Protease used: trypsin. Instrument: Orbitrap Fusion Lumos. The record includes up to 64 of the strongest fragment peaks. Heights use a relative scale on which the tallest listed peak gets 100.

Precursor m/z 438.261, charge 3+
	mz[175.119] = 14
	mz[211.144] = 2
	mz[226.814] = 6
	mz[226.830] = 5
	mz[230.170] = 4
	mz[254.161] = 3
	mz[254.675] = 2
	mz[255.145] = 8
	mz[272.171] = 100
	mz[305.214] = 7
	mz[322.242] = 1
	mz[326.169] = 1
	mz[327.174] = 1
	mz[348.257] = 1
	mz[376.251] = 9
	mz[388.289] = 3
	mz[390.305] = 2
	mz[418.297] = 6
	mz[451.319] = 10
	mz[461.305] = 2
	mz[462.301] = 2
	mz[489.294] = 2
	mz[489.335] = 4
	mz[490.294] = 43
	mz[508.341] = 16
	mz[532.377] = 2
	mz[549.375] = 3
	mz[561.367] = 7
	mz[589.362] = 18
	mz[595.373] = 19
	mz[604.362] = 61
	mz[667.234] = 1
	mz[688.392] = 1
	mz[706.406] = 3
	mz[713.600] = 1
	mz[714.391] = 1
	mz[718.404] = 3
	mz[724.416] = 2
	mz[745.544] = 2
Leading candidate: (tmtpro)-ANVESGK(tmtpro) - confident, 99%
Molecular formula: C44[13C]14H99N11[15N]4O18 | Intensity explained: 38% | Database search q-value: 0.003 | Precursor neutral mass: 1311.761 Da | Order not fixed by the main ion series: none
Ions assigned:
	mz[175.119] = 14 "?"
	mz[211.144] = 2 "?"
	mz[226.814] = 6 "?"
	mz[226.830] = 5 "?"
	mz[230.170] = 4 "?"
	mz[254.161] = 3 "?"
	mz[254.675] = 2 "y2(2+)"
	mz[255.145] = 8 "?"
	mz[272.171] = 100 "?"
	mz[305.214] = 7 "cleaved tag"
	mz[322.242] = 1 "?"
	mz[326.169] = 1 "?"
	mz[327.174] = 1 "?"
	mz[348.257] = 1 "a1"
	mz[376.251] = 9 "b1"
	mz[388.289] = 3 "?"
	mz[390.305] = 2 "?"
	mz[418.297] = 6 "?"
	mz[451.319] = 10 "y1"
	mz[461.305] = 2 "?"
	mz[462.301] = 2 "a2"
	mz[489.294] = 2 "?"
	mz[489.335] = 4 "?"
	mz[490.294] = 43 "b2"
	mz[508.341] = 16 "y2"
	mz[532.377] = 2 "?"
	mz[549.375] = 3 "?"
	mz[561.367] = 7 "a3"
	mz[589.362] = 18 "b3"
	mz[595.373] = 19 "y3"
	mz[604.362] = 61 "?"
	mz[667.234] = 1 "?"
	mz[688.392] = 1 "?"
	mz[706.406] = 3 "y4-H2O"
	mz[713.600] = 1 "?"
	mz[714.391] = 1 "?"
	mz[718.404] = 3 "b4"
	mz[724.416] = 2 "y4"
	mz[745.544] = 2 "?"